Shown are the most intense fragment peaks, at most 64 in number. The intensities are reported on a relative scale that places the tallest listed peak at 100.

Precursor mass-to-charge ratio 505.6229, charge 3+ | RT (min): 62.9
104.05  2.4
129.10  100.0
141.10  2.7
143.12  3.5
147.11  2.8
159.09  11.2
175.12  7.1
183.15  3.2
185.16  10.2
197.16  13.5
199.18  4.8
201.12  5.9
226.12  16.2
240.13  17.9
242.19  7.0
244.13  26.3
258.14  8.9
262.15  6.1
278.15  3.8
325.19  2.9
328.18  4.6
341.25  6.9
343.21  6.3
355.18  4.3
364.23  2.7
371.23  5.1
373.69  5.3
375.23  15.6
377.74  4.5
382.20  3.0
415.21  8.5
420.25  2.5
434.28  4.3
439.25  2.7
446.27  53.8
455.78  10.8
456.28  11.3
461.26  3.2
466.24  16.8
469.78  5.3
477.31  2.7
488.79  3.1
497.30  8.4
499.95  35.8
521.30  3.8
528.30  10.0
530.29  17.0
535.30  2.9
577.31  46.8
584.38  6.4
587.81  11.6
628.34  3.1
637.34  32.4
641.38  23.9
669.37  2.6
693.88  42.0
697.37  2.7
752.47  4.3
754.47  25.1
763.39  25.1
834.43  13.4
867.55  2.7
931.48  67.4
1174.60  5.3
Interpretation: KLVDKPAWMALSR
ID confidence: 50%
Alternatives: KIVDKPAWMALSR, 50%
The sequence fits with Ile and with Leu.
Precursor neutral mass: 1513.847 Da
Interpreted peaks (best match):
ion	m/z
y2	262.15
y3	375.23
y4	446.27
y5	577.31
y6	763.39
y6 2+	382.20
y7	834.43
y8	931.48
y8 2+	466.24
y9 2+	530.29
y10	1174.60
y10 2+	587.81
y11 2+	637.34
y12 2+	693.88
b2	242.19
b4	456.28
b5	584.38
b7	752.47
b8 2+	469.78
b9 2+	535.30
y6-NH3 2+	373.69
y11-H2O 2+	628.34
b4-NH3	439.25
b8-NH3 2+	461.26
prec-NH3 3+	499.95
internal LS	201.12
internal DK	244.13
internal PAW	355.18
immonium M	104.05
immonium W	159.09

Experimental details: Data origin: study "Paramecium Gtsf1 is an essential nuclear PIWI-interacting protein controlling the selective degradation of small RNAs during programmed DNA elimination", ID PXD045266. The sample was taken from Paramecium triaurelia. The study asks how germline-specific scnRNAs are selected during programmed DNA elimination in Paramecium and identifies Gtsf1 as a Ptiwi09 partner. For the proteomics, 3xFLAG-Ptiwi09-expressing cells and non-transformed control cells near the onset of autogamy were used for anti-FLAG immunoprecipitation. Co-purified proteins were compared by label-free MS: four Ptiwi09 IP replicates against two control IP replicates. Sample details: strain: 51; material: whole cells; time: about 1.5 h before onset of autogamy; extract: anti-FLAG immunoprecipitation. The proteins were cleaved with trypsin. Source instrument: LTQ Orbitrap Elite.